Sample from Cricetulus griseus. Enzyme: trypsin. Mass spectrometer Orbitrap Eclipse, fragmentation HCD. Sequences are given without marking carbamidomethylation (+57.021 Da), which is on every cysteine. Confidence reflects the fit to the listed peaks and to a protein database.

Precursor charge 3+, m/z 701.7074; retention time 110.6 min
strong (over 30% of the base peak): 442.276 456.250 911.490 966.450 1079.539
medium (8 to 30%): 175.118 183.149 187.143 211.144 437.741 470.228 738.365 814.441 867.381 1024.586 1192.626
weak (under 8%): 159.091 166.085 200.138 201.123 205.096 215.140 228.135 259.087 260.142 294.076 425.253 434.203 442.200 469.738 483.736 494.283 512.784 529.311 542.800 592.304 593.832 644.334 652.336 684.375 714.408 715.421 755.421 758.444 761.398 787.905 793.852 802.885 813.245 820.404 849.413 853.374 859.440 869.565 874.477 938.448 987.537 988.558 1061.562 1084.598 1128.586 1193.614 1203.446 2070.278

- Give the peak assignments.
  175.12 [y1 +R], 442.28 [y4 +PGL], 644.33 [y6 +SD], 814.44 [y8 +LG], 911.49 [y9 +P], 456.25 [y9(2+)], 1024.59 [y10 +L], 260.14 [b2 +MK], 867.38 [b7], 434.20 [b7(2+)], 966.45 [b8 +V], 483.74 [b8(2+)], 1079.54 [b9 +L], 1192.63 [b10 +L], 425.25 [y4-NH3], 183.15 [int. LP-CO], 211.14 [int. LP]

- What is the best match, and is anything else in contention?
  MKDSYIEVLLPLGSDPGLR (0.99)

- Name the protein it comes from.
  Acyl-coenzyme A thioesterase 9 (H671_xg20731, A0A061HZ82), residues 110 to 128 (shared; other genes: 1).

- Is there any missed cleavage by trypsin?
  1 missed: after K2.

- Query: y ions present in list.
  y1, y4, y6, y8, y9 and y10.